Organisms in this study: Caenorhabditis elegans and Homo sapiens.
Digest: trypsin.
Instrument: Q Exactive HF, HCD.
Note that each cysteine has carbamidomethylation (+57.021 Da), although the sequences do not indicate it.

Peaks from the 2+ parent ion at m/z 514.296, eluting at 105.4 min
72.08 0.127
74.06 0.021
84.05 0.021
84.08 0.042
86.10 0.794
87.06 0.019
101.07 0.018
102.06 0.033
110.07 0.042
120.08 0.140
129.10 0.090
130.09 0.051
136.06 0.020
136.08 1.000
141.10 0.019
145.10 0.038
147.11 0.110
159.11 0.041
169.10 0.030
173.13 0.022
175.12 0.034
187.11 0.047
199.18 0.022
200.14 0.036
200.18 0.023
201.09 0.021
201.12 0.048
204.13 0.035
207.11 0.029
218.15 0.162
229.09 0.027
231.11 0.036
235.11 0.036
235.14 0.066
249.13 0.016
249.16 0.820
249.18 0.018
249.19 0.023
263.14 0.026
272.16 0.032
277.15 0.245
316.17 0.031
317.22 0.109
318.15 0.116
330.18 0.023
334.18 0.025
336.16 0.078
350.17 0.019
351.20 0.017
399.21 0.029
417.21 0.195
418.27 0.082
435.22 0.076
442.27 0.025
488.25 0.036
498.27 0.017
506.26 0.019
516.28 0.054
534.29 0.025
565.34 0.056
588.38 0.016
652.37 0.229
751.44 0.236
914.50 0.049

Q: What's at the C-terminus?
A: Lysine [K].

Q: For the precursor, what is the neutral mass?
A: Mass (neutral) 1026.577 Da, computed as (m/z − 1.00728) × 2.

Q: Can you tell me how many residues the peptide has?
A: The peptide has 9 residues.

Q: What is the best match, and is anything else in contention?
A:
* LYVSFTVAK	0.99

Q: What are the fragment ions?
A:
- 136.08: immonium Y
- 249.16: a2
- 86.10: immonium L/I
- 277.15: b2
- 751.44: y7
- 652.37: y6
- 218.15: y2
- 120.08: immonium F
- 72.08: immonium V
- 318.15: int(SFT-H2O)
- 147.11: y1
- 317.22: y3
- 129.10: y1-H2O
- 418.27: y4
- 336.16: int(SFT)
- 435.22: int(VSFT)
- 235.14: int(YV-CO)
- 565.34: y5
- 130.09: y1-NH3
- 914.50: y8
- 201.12: y2-NH3
- 187.11: int(VS)
- 84.08: immonium K-NH3
- 159.11: int(VS-CO)
- 235.11: int(SF)
- 200.14: y2-H2O
- 272.16: int(TVA)
- 316.17: int(VSF-H2O)
- 169.10: int(VS-H2O)
- 207.11: int(SF-CO)
- 263.14: int(YV)
- 334.18: int(VSF)
- 74.06: immonium T
- 350.17: int(YVS)

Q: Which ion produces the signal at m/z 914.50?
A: mz=914.50; ion=y8; description=the last 8 residues (YVSFTVAK), charge 1+

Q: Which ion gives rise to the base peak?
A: m/z 136.08 = immonium Y; the immonium ion of tyrosine.

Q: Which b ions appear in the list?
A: b2.